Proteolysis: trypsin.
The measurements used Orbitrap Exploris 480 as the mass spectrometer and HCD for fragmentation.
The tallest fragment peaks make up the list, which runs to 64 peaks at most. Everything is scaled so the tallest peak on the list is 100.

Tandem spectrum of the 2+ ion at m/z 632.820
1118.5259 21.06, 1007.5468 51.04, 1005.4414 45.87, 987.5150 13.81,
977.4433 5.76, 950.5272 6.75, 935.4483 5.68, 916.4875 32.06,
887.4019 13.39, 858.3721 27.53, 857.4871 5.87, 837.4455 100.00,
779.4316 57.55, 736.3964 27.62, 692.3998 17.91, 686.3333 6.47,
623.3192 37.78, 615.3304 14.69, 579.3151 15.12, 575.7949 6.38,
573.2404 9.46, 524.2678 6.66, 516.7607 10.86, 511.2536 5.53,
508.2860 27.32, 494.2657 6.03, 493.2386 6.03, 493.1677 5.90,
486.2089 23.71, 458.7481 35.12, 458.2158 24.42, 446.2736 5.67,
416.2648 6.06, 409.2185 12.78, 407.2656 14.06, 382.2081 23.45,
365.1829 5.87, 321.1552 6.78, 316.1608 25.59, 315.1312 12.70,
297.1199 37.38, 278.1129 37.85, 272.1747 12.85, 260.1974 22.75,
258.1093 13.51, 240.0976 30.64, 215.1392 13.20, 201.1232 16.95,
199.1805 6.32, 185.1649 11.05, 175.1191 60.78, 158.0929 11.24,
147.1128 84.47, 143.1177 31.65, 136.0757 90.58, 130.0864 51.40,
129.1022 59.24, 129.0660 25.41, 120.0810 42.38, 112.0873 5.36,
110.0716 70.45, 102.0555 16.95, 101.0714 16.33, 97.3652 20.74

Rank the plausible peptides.
GGYAHSLGDFIK
Estimated confidence: firm

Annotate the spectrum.
immonium H	110.0716
immonium F	120.0810
y1-H2O	129.1022
y1-NH3	130.0864
immonium Y	136.0757
y1	147.1128
int(SL)	201.1232
y2	260.1974
b3	278.1129
y3	407.2656
a5	458.2158
y8²⁺	458.7481
b5	486.2089
y9²⁺	494.2657
b6	573.2404
y10²⁺	575.7949
y5	579.3151
y6	692.3998
y7	779.4316
b9	858.3721
y8	916.4875
a10	977.4433
y9	987.5150
b10	1005.4414
b11	1118.5259
Further peaks fit a co-eluting peptide: EQGITIDVAYR [z=2] - y1 175.1191, b2 258.1093, b3 315.1312, y3 409.2185, y4 508.2860, y6 736.3964, y7 837.4455, y8 950.5272, y9 1007.5468